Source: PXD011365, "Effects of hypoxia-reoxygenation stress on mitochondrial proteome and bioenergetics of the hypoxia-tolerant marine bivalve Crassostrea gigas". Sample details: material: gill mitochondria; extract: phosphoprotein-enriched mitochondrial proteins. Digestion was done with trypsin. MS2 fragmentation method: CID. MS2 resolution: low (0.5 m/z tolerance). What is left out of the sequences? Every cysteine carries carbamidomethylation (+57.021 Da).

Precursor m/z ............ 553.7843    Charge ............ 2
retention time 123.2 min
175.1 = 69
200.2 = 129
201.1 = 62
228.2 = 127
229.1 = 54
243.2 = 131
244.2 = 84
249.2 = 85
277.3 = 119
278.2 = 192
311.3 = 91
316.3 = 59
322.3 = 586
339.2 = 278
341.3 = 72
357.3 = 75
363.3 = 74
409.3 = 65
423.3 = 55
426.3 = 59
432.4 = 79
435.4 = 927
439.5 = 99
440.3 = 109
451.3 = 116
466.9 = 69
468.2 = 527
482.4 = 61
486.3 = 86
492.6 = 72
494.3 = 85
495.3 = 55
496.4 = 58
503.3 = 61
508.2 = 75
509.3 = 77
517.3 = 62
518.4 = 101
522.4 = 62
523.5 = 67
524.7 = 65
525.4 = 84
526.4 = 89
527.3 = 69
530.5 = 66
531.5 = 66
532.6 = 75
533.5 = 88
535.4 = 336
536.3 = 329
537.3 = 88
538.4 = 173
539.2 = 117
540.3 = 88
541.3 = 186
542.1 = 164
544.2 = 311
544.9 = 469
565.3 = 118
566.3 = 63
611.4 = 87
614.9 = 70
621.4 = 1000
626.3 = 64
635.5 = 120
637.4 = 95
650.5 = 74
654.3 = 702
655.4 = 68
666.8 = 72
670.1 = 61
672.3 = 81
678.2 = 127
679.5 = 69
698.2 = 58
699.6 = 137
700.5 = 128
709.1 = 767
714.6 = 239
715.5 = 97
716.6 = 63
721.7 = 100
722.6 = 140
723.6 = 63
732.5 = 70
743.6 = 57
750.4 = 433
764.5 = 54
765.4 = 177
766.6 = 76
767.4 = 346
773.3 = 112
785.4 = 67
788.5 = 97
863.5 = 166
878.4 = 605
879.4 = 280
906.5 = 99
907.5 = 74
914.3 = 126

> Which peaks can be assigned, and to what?
y1 at 175.1; y4^2+ at 311.3; y2 at 322.3; b3-18 at 339.2; b3 at 357.3; y3 at 435.4; b4-18 at 468.2; b4 at 486.3; p-18^2+ at 544.9; y4 at 621.4; b5-18 at 654.3; b5 at 672.3; y5-18 at 732.5; y5 at 750.4; b6-18 at 767.4; b6 at 785.4; y6 at 863.5

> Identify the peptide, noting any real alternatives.
ENLEWLFR
Confidence: secure

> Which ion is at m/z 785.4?
At m/z 785.4 the ion is b6, which denotes the first 6 residues (ENLEWL), charge 1+.

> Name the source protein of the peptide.
G-protein coupled receptors family 1 profile domain-containing protein (A0A8W8J4U6), residues 341 to 348 (shared; other genes: 3).

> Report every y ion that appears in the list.
y1, y2, y3, y4, y5 and y6.